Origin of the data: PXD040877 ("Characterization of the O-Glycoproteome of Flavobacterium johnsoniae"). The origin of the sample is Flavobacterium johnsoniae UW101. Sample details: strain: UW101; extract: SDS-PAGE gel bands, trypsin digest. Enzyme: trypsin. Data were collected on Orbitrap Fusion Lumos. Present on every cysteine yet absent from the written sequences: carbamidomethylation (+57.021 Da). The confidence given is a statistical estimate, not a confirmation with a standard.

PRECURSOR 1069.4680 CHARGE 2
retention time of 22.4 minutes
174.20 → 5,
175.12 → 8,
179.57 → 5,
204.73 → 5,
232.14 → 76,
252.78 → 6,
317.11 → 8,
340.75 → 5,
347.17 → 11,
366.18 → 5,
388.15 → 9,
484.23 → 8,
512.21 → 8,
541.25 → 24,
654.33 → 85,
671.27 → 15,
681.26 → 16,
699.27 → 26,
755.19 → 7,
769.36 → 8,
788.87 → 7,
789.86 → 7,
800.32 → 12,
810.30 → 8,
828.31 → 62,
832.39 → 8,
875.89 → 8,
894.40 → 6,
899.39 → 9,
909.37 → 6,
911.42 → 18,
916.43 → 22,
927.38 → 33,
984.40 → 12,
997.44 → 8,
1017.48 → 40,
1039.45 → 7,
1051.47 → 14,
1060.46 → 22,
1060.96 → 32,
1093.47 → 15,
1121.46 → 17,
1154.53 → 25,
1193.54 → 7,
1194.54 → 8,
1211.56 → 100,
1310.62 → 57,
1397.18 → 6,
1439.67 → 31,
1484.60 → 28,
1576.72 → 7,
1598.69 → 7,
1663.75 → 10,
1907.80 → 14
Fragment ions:
y1	175.12
y2	232.14
y3	347.17
y4	484.23
y5	541.25
y6	654.33
y7	769.36
y8	916.43
y9	1017.48
y10	1154.53
y11	1211.56
y12	1310.62
y13	1439.67
y14	1576.72
y14 2+	788.87
y15	1663.75
y15 2+	832.39
y16 2+	875.89
y17 2+	911.42
y19 2+	997.44
b4	317.11
b5	388.15
b8	699.27
b9	828.31
b10	927.38
b11	984.40
b12	1121.46
b15	1484.60
y11-H2O	1193.54
y11-NH3	1194.54
b8-H2O	681.26
b9-H2O	810.30
b10-H2O	909.37
a8	671.27
a9	800.32
a10	899.39
a12	1093.47
precursor-H2O 2+	1060.46
precursor-NH3 2+	1060.96
internal-HEV	366.18
Leading candidate: SGGDASSHEVGHTFDLGHDGR
Certainty: very strong
Alternatives: none
Molecular formula: C87H128N30O34
Theoretical neutral mass: 2136.9209 Da
Precursor error: +0.2 ppm
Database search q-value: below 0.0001
Protein match: Predicted carbohydrate binding protein (Fjoh_4174, A5FC88)
Residues: 281-301